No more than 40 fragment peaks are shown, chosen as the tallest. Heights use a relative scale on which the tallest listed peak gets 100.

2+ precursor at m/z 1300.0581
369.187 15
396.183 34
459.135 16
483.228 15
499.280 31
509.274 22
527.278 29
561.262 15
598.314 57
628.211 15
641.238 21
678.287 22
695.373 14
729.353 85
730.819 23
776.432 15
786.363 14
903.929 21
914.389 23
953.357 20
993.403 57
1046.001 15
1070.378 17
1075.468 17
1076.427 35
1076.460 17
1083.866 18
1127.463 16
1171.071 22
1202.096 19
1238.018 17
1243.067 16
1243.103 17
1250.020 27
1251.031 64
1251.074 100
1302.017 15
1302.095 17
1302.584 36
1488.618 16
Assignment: SPQTLAPVGEDAMKT[+79.9663]PS[+79.9663]PAAEDAR
Certainty: 90%
Molecular formula: C102H169N29O44P2S
Explained intensity: 43%
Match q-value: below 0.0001
Protein match: Symplekin (SYMPK, Q92797)
Protein positions: 1243-1266
Precursor neutral mass: 2598.102 Da
Identified fragments:
369.187 15 unknown
396.183 34 b4-H2O
459.135 16 unknown
483.228 15 unknown
499.280 31 unknown
509.274 22 b5-H2O
527.278 29 b5
561.262 15 y5
598.314 57 b6
628.211 15 unknown
641.238 21 unknown
678.287 22 unknown
695.373 14 b7
729.353 85 y7
730.819 23 unknown
776.432 15 b8-H2O
786.363 14 unknown
903.929 21 unknown
914.389 23 unknown
953.357 20 unknown
993.403 57 y9
1046.001 15 unknown
1070.378 17 unknown
1075.468 17 unknown
1076.427 35 y10-H3PO4
1076.460 17 unknown
1083.866 18 unknown
1127.463 16 unknown
1171.071 22 unknown
1202.096 19 unknown
1238.018 17 unknown
1243.067 16 unknown
1243.103 17 unknown
1250.020 27 unknown
1251.031 64 unknown
1251.074 100 precursor-H3PO4 2+
1302.017 15 unknown
1302.095 17 unknown
1302.584 36 unknown
1488.618 16 unknown

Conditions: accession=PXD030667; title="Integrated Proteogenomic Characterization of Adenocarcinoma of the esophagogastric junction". The specimen is from Homo sapiens. Proteins were cut into peptides with trypsin. The data come from autoflex.